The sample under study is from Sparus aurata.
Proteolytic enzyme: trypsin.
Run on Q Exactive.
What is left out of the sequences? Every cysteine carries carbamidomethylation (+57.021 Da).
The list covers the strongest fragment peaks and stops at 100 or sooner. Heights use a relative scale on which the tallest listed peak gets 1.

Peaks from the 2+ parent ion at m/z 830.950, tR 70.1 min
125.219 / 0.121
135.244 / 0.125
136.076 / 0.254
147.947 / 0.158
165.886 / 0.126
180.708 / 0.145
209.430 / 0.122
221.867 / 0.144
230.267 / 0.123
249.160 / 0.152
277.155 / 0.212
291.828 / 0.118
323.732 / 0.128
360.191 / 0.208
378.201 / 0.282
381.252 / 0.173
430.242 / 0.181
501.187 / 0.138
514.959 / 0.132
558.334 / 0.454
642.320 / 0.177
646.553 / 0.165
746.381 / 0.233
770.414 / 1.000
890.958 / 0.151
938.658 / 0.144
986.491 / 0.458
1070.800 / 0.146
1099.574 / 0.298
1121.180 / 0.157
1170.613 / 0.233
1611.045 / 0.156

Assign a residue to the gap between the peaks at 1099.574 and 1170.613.
The peaks are 71.039 apart, matching alanine (A) with residue mass 71.037.

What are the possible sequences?
LYTLALTDPDAPSRK - firm

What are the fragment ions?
{"136.076": "immonium Y", "249.160": "a2", "277.155": "b2", "360.191": "b3-H2O", "378.201": "b3", "558.334": "y5", "770.414": "y7", "986.491": "y9", "1099.574": "y10", "1170.613": "y11"}

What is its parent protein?
Phosphatidylethanolamine binding protein 1 (pebp1, A0A671XG20), residues 63 to 77.

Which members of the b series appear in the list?
b2 and b3.